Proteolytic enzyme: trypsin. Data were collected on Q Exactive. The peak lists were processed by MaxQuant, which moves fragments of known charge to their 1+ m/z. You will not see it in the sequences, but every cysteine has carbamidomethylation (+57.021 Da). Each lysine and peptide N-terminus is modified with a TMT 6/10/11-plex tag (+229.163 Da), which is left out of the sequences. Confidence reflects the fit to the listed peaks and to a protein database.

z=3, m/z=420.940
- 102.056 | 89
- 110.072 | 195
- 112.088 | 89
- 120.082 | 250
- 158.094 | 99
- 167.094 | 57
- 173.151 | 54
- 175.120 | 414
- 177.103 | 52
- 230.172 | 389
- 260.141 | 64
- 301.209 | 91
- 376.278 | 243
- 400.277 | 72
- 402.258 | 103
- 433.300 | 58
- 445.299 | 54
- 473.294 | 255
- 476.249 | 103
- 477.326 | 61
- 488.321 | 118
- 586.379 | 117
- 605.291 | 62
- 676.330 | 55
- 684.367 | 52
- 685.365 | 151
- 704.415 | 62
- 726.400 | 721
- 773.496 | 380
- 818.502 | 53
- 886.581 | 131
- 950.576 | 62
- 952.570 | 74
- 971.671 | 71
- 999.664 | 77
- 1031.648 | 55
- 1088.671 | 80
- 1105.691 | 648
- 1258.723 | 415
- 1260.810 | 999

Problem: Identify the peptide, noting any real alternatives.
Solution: AKDILSR
Est. probability: 98%

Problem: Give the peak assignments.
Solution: 112.088 = immonium R-NH3, 158.094 = y1-NH3, 175.120 = y1, 230.172 = cleaved tag, 301.209 = b1, 488.321 = y4, 773.496 = b3, 886.581 = b4, 971.671 = a5, 999.664 = b5, 1260.810 = parent